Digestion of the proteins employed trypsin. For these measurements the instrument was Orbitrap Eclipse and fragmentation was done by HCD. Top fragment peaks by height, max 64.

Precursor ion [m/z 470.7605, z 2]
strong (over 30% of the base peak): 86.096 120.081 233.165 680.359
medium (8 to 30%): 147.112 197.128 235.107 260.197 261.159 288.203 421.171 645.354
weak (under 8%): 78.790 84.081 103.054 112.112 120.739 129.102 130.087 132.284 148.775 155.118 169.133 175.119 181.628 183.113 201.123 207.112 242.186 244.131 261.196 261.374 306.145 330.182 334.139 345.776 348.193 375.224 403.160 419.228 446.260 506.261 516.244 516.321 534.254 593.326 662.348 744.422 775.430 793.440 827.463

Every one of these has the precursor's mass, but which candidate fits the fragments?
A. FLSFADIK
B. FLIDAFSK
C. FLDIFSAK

A fits best. In terms of matched b and y ions, the counts are 9 for A, 4 for B and 4 for C.

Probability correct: 99%
Fragment annotation:
  147.112 y(1)
  260.197 y(2)
  375.224 y(3)
  446.260 y(4)
  593.326 y(5)
  680.359 y(6)
  793.440 y(7)
  261.159 b(2)
  348.193 b(3)
  129.102 y(1)-H2O
  130.087 y(1)-NH3
  242.186 y(2)-H2O
  662.348 y(6)-H2O
  775.430 y(7)-H2O
  330.182 b(3)-H2O
  233.165 a(2)
  183.113 internal-LS-H2O
  201.123 internal-LS
  207.112 internal-SF-CO
  235.107 internal-SF
  306.145 internal-SFA
  334.139 internal-FAD
  419.228 internal-LSFA
  421.171 internal-SFAD
  84.081 K-NH3 immonium
  86.096 L/I immonium
  120.081 F immonium